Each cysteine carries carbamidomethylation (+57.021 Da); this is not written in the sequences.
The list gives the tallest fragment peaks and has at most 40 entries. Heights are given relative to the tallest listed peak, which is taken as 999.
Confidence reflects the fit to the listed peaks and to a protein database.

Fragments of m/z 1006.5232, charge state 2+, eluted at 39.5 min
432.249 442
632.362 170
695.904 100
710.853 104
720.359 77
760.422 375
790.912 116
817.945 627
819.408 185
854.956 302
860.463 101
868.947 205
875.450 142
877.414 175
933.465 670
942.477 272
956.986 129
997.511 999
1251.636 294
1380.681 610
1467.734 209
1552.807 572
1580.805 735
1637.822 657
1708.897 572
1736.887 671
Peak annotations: 432.25 y4; 632.36 y6; 860.46 y8; 695.90 y12++; 760.42 y13++; 817.95 y14++; 875.45 y15++; 956.99 y16++; 877.41 b7; 1251.64 b10; 1380.68 b11; 1467.73 b12; 1580.81 b13; 790.91 b13++; 1637.82 b14; 819.41 b14++; 1736.89 b15; 868.95 b15++; 933.47 b16++; 1552.81 a13; 1708.90 a15; 997.51 precursor-H2O++
Match: VYDDEVRKFVESLGVEK, near certain, 99%
Mods: none
Chemical formula: C90H142N22O30
Error: +2.8 ppm
Bond coverage: 14 of 16
Measured neutral mass: 2011.032 Da

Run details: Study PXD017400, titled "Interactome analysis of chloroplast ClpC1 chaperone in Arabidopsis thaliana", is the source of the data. The biological material was derived from Arabidopsis thaliana. Recorded for this sample: material: rosette leaf, StrepTactin affinity eluate. For digestion, trypsin was used. Measured on Q Exactive.